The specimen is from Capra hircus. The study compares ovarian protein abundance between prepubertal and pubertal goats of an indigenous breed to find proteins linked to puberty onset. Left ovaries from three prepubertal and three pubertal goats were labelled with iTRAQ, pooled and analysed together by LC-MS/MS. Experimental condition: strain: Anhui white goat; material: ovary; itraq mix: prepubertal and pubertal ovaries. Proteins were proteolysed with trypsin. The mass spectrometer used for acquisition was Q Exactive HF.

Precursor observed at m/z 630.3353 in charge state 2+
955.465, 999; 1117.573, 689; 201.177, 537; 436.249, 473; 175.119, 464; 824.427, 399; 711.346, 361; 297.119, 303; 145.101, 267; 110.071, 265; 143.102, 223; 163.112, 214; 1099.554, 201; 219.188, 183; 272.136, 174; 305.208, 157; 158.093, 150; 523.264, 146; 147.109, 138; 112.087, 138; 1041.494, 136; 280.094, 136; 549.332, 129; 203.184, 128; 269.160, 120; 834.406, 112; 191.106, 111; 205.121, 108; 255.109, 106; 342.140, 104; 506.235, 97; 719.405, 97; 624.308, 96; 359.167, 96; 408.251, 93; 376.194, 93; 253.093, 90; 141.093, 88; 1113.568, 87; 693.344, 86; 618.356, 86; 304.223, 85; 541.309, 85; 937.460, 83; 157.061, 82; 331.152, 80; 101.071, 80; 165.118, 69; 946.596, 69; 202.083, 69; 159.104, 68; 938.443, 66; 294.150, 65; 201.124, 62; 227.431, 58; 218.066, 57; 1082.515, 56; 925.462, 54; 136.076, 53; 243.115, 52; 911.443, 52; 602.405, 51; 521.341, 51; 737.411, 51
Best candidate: [iTRAQ8plex]-MLSTFSNR
Assignment confidence: 99%
Lower-ranked matches: n/a
Modifications: an iTRAQ 8-plex tag on the N-terminus | Calculated mass: 1258.6647 Da | Precursor mass error: -6.8 ppm | Matched intensity: 32% | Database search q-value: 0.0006 | Source protein: Oviduct-specific glycoprotein (OVN, A4Z8Y2) | Protein positions: 110-117 | Organism: Capra hircus | Precursor neutral mass: 1258.656 Da | Residues the ladder does not order: S6-N7
Assigned peaks: [(175.119, "y1"), (376.194, "y3"), (523.264, "y4"), (624.308, "y5"), (711.346, "y6"), (824.427, "y7"), (436.249, "b1"), (549.332, "b2"), (737.411, "b4"), (158.093, "y1-NH3"), (272.136, "y2-NH3"), (359.167, "y3-NH3"), (506.235, "y4-NH3"), (693.344, "y6-H2O"), (618.356, "b3-H2O"), (719.405, "b4-H2O"), (408.251, "a1"), (521.341, "a2"), (112.087, "R-NH3 immonium")]